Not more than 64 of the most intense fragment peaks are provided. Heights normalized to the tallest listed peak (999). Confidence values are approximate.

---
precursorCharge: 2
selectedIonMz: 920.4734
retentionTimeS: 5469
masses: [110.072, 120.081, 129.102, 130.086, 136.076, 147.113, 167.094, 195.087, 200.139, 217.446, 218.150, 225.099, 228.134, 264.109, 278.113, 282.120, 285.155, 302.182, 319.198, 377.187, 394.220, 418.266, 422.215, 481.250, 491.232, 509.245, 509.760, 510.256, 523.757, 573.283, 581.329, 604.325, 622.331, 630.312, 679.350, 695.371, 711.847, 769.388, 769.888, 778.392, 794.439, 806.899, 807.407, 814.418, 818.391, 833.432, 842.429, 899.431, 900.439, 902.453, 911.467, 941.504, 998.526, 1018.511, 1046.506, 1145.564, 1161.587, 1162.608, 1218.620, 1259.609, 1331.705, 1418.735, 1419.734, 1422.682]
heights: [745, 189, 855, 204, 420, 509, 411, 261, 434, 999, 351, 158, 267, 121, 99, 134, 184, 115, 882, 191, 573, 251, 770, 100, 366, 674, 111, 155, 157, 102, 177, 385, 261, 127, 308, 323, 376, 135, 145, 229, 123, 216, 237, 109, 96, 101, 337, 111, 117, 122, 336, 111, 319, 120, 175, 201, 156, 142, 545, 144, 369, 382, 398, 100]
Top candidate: (cam)-VAGHSLGYGFVNYVTAK (0.70)
Measured neutral mass: 1838.932 Da
Ions assigned: 147.113 [y1]; 218.150 [y2]; 319.198 [y3]; 418.266 [y4]; 581.329 [y5]; 695.371 [y6]; 794.439 [y7]; 941.504 [y8]; 998.526 [y9]; 1161.587 [y10]; 1218.620 [y11]; 1331.705 [y12]; 1418.735 [y13]; 778.392 [y14²⁺]; 806.899 [y15²⁺]; 228.134 [b2]; 285.155 [b3]; 422.215 [b4]; 509.245 [b5]; 622.331 [b6]; 679.350 [b7]; 842.429 [b8]; 899.431 [b9]; 1046.506 [b10]; 523.757 [b10²⁺]; 1145.564 [b11]; 573.283 [b11²⁺]; 1259.609 [b12]; 630.312 [b12²⁺]; 1422.682 [b13]; 711.847 [b13²⁺]; 130.086 [y1-NH3]; 769.388 [y14-H2O²⁺]; 769.888 [y14-NH3²⁺]; 833.432 [y16-H2O²⁺]; 491.232 [b5-H2O]; 604.325 [b6-H2O]; 129.102 [a1]; 200.139 [a2]; 394.220 [a4]; 481.250 [a5]; 814.418 [a8]; 1018.511 [a10]; 911.467 [precursor-H2O²⁺]; 167.094 [int(GH-CO)]; 195.087 [int(GH)]; 225.099 [int(HS)]; 264.109 [int(GHS-H2O)]; 278.113 [int(NY)]; 282.120 [int(GHS)]; 110.072 [imm. H]; 120.081 [imm. F]; 136.076 [imm. Y]; 807.407 [y15²⁺ iso1]; 900.439 [b9 iso1]; 1419.734 [y13 iso1]

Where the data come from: The specimen is from Homo sapiens. Recorded for this sample: material: CD4+ T helper cells (TH0 culture); treatment: UV crosslinking; extract: oligo-dT RNA interactome capture eluate, RNase treated. The proteins were cleaved with trypsin. Spectra were recorded on Q Exactive HF using HCD fragmentation.